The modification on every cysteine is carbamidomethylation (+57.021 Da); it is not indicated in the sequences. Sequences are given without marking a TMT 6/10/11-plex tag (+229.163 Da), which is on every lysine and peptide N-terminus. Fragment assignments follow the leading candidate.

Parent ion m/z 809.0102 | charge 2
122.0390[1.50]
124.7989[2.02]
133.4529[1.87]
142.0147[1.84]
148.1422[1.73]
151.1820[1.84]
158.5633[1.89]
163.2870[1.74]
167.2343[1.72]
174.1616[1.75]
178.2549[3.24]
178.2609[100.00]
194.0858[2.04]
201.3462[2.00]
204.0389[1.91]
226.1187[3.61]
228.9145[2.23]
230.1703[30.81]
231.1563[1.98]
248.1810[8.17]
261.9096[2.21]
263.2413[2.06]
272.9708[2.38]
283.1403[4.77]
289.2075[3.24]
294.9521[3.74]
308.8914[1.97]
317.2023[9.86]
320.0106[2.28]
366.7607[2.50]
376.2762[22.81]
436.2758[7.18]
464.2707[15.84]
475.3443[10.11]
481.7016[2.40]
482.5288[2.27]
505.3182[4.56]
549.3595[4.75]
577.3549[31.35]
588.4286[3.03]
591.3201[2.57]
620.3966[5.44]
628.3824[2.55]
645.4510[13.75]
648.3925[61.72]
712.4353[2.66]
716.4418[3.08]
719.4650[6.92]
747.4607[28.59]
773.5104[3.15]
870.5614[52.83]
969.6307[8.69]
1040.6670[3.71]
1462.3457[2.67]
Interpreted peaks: 226.1187 (internal PQ), 230.1703 (cleaved tag), 283.1403 (internal PQG), 289.2075 (a1), 317.2023 (b1), 376.2762 (y1), 436.2758 (a2), 464.2707 (b2), 475.3443 (y2), 549.3595 (a3), 577.3549 (b3), 588.4286 (y3), 620.3966 (a4), 645.4510 (y4), 648.3925 (b4), 719.4650 (a5), 747.4607 (b5), 773.5104 (y5), 870.5614 (y6), 969.6307 (y7), 1040.6670 (y8)
Rank 1: SFLAVPQGLVK
Estimated confidence: 0.99
Error: -0.5 ppm
Source protein: Glomulin isoform X1 (Glmn, A0A9J7GB95)
Order not shown by the fragments: none

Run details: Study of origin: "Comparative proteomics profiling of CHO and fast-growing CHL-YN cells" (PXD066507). Species: Cricetulus griseus. Sample conditions: tmt channels: CHO-K1-IgG cells, CHL-YN-IgG cells, lung tissue (triplicates); fraction: 23. enzyme=trypsin. MS/MS on Orbitrap Fusion Lumos, fragmentation by HCD.